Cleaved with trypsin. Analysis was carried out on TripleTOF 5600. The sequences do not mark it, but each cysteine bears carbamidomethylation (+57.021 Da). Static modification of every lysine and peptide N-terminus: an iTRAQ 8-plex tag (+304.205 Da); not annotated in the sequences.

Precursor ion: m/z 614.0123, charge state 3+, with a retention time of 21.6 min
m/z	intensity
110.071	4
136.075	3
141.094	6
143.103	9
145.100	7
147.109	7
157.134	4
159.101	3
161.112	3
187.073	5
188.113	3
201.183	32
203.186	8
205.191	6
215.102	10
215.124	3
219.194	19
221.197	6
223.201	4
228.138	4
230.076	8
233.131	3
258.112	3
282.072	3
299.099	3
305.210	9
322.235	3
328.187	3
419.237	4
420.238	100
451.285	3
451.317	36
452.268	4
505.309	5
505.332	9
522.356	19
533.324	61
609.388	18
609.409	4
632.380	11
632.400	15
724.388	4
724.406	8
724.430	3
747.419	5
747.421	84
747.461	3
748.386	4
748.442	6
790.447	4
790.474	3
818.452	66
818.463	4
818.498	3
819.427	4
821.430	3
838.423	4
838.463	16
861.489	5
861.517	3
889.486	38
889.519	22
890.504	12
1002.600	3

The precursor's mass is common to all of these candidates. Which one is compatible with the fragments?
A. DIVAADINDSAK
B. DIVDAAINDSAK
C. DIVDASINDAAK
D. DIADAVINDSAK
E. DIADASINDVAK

DIVDAAINDSAK, listed as B.

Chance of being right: 99%
Labelled peaks:
ion	m/z
y1	451.317
y2	522.356
y3	609.388
y4	724.406
y5	838.463
b1	420.238
b2	533.324
b3	632.400
b4	747.419
b5	818.452
b6	889.486
y5-NH3	821.430
a2	505.332
internal DA	187.073
internal VD	215.102
internal ND	230.076
internal IVD	328.187
tag ion	305.210